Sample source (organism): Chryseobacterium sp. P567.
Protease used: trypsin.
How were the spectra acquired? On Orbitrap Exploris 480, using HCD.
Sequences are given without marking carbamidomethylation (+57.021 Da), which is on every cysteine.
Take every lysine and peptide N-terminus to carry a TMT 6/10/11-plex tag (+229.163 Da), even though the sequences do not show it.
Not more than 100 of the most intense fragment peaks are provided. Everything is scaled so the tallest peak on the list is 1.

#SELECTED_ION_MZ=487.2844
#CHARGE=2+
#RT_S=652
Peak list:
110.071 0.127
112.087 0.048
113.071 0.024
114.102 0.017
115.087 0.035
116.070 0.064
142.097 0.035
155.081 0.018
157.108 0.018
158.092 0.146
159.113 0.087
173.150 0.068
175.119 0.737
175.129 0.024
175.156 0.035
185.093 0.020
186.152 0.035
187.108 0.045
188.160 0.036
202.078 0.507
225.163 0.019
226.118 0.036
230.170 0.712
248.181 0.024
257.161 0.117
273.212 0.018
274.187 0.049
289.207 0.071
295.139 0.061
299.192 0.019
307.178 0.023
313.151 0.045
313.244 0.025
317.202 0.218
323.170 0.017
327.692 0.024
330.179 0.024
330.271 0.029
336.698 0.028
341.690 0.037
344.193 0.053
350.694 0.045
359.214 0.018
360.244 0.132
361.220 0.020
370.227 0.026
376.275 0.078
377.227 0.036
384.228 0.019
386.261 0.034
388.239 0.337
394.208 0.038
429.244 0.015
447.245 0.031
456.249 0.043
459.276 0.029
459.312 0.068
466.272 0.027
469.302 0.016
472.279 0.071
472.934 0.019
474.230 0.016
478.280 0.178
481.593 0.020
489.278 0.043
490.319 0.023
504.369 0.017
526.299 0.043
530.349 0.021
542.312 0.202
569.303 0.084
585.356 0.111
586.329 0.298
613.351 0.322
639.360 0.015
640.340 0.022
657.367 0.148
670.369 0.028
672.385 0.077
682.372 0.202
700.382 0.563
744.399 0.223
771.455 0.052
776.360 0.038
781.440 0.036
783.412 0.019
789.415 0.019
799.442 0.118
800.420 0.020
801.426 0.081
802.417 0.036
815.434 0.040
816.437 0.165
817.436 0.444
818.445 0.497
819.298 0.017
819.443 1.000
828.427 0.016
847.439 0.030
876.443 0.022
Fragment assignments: 112.09: immonium R-NH3 | 155.08: int(PG) | 157.11: y1-H2O | 158.09: y1-NH3 | 159.11: int(SV-CO) | 175.12: y1 | 187.11: int(SV) | 226.12: int(APG) | 230.17: cleaved tag | 257.16: y2-NH3 | 274.19: y2 | 289.21: a1 | 313.15: int(PGAS) | 317.20: b1 | 344.19: y3-NH3 | 360.24: a2 | 361.22: y3 | 370.23: b2-H2O | 388.24: b2 | 478.28: prec-H2O++ | 489.28: y5 | 542.31: b4 | 569.30: y6-NH3 | 585.36: a5 | 586.33: y6 | 613.35: b5 | 639.36: y7-H2O | 640.34: y7-NH3 | 657.37: y7 | 672.39: a6 | 682.37: b6-H2O | 700.38: b6 | 781.44: b7-H2O
Ranked matches:
1) SAPGASVR - 0.99
Modified residues: only the fixed ones
Calculated mass: 972.5555 Da
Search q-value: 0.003
Measured neutral mass: 972.554 Da
Order taken from the database: none